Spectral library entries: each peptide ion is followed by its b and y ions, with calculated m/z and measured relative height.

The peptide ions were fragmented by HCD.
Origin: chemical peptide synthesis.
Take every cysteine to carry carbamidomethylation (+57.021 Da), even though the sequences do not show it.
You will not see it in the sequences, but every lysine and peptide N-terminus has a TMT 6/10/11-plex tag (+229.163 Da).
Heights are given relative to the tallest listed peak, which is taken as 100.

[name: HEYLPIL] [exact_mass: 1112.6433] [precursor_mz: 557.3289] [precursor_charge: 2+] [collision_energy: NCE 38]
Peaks
132.102=5.0 <y1> | 245.186=11.0 <y2>
342.239=21.0 <y3> | 367.229=22.0 <b1>
386.713=16.0 <b4²⁺> | 435.240=4.0 <b5²⁺>
496.272=67.0 <b2> | 659.335=100.0 <b3>
772.419=81.0 <b4> | 982.556=1.0 <b6>
$$$$

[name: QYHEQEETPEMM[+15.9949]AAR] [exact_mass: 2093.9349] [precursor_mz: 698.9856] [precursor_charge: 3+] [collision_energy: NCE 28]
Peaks
175.119=7.0 <y1> | 246.156=2.0 <y2>
317.193=3.0 <y3> | 329.679=16.0 <b3²⁺>
358.229=3.0 <b1> | 394.200=28.0 <b4²⁺>
411.186=37.0 <y7²⁺> | 458.230=58.0 <b5²⁺>
461.710=11.0 <y8²⁺> | 464.229=3.0 <y4>
521.292=6.0 <b2> | 522.751=71.0 <b6²⁺>
587.272=93.0 <b7²⁺> | 595.269=8.0 <y5>
637.796=100.0 <b8²⁺> | 654.782=5.0 <y11²⁺>
658.351=24.0 <b3> | 686.323=4.0 <b9²⁺>
719.303=2.0 <y12²⁺> | 724.312=4.0 <y6>
750.844=9.0 <b10²⁺> | 787.394=16.0 <b4>
821.364=84.0 <y7> | 915.452=3.0 <b5>
922.412=19.0 <y8> | 925.400=2.0 <b13²⁺>
1044.495=2.0 <b6> | 1051.455=13.0 <y9>
1173.537=3.0 <b7> | 1180.497=10.0 <y10>
1274.585=4.0 <b8> | 1308.556=4.0 <y11>
$$$$

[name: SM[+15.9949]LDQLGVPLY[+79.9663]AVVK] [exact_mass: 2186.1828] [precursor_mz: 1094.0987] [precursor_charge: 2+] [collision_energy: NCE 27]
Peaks
317.202=4.0 <b1> | 376.276=48.0 <y1>
464.238=3.0 <b2> | 475.344=18.0 <y2>
574.413=6.0 <y3> | 577.322=6.0 <b3>
645.450=5.0 <y4> | 692.349=44.0 <b4>
820.407=10.0 <b5> | 888.479=4.0 <y5>
933.491=26.0 <b6> | 990.513=11.0 <b7>
1089.581=93.0 <b8> | 1098.616=100.0 <y7>
1197.685=8.0 <y8> | 1254.706=24.0 <y9>
1367.790=7.0 <y10> | 1495.849=4.0 <y11>
1610.876=4.0 <y12> | 1712.853=5.0 <b13>
1723.960=3.0 <y13> | 1811.922=10.0 <b14>
$$$$

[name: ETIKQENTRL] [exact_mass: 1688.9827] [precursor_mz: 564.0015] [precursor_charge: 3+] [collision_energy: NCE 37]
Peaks
359.213=40.0 <b1> | 460.260=40.0 <b2>
465.805=80.0 <b4²⁺> | 503.294=40.0 <y4>
529.834=60.0 <b5²⁺> | 559.330=20.0 <y7²⁺>
594.355=100.0 <b6²⁺> | 651.377=60.0 <b7²⁺>
666.396=40.0 <y9²⁺> | 701.901=40.0 <b8²⁺>
$$$$